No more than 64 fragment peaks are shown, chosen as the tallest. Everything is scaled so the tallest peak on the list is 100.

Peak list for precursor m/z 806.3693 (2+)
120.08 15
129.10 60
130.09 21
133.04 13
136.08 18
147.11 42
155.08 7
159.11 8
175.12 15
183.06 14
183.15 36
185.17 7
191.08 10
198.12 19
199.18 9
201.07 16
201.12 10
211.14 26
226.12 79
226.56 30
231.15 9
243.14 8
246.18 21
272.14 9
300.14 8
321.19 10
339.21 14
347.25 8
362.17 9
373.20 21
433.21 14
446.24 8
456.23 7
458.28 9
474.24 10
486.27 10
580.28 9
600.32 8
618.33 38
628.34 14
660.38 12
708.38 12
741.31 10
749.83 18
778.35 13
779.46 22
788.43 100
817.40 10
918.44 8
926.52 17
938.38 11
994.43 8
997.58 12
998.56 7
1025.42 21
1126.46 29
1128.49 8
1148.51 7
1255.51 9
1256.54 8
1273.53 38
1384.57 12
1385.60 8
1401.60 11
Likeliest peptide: LPQFTSC(+57.02)C(+57.02)PGW(+31.99)VK 85%
Modifications: carbamidomethylation on C7, carbamidomethylation on C8 and dioxidation on W11 | Organism: Fervidobacterium pennivorans | Stretches of unproven order: P9-W11
Assignments: 120.08 (Imm-F), 129.10 (y1-18), 130.09 (y1-17), 133.04 (Imm-C(cam)), 147.11 (y1), 183.15 (a2), 211.14 (b2), 246.18 (y2), 321.19 (b3-18), 339.21 (b3), 474.24 (internal PQFT), 486.27 (b4), 618.33 (y5), 741.31 (y12-17^2), 749.83 (y12^2), 778.35 (y6), 938.38 (y7), 994.43 (b8), 1025.42 (y8), 1126.46 (y9), 1255.51 (y10-18), 1273.53 (y10), 1384.57 (y11-17), 1401.60 (y11)

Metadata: The sample was obtained from Fervidobacterium pennivorans DSM 9078. The digesting enzyme was trypsin. Instrument for these spectra: Orbitrap Exploris 480.